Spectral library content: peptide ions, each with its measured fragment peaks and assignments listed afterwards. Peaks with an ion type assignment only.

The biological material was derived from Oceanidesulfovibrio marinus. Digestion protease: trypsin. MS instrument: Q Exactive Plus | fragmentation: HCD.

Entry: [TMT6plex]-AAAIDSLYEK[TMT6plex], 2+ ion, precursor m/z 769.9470
102.055  6% "imm(E)"
136.076  15% "imm(Y)"
230.170  100% "tag ion"
273.212  11% "a1"
301.207  32% "b1"
344.247  6% "a2"
372.244  26% "b2"
376.275  51% "y1"
443.281  31% "b3"
505.318  16% "y2"
556.366  18% "b4"
668.381  16% "y3"
671.391  44% "b5"
758.425  9% "b6"
760.940  16% "parent-H2O^2+"
868.502  29% "y5"
871.508  11% "b7"
983.524  17% "y6"
1034.576  7% "b8"
1096.607  11% "y7"
1163.618  9% "b9"
1167.643  10% "y8"
1238.683  12% "y9"
Confidence: near certain

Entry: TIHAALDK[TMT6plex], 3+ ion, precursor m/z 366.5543
110.071  15% "imm(H)"
187.144  6% "a2"
215.139  8% "b2"
230.170  33% "tag ion"
246.153  3% "y2^2+"
247.639  2% "b5^2+"
280.140  6% "int. HAA"
334.186  3% "b3-H2O"
352.197  10% "b3"
376.275  100% "y1"
423.234  10% "b4"
466.277  3% "a5"
473.291  3% "y2-H2O"
476.261  5% "b5-H2O"
491.302  39% "y2"
494.271  17% "b5"
604.384  3% "y3"
Confidence: near certain

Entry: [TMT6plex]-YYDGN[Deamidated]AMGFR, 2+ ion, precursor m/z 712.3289
104.053  6% "imm(M)"
112.087  4% "imm(R-NH3)"
120.081  12% "imm(F)"
136.075  2% "imm(Y)"
158.092  13% "y1-NH3"
175.119  43% "y1"
177.102  5% "int. GF-CO"
205.097  4% "int. GF"
230.170  54% "tag ion"
305.160  7% "y2-NH3"
322.185  3% "y2"
362.182  12% "y3-NH3"
365.238  12% "a1"
379.206  3% "y3"
393.232  25% "b1"
493.220  4% "y4-NH3"
510.245  3% "y4"
528.298  3% "a2"
556.295  7% "b2"
564.255  3% "y5-NH3"
581.286  100% "y5"
671.323  41% "b3"
696.309  3% "y6"
703.322  4% "parent-H2O^2+"
728.338  3% "b4"
753.334  42% "y7"
843.372  45% "b5"
868.358  4% "y8"
914.410  12% "b6"
1031.424  8% "y9"
1045.448  6% "b7"
1102.469  8% "b8"
Confidence: near certain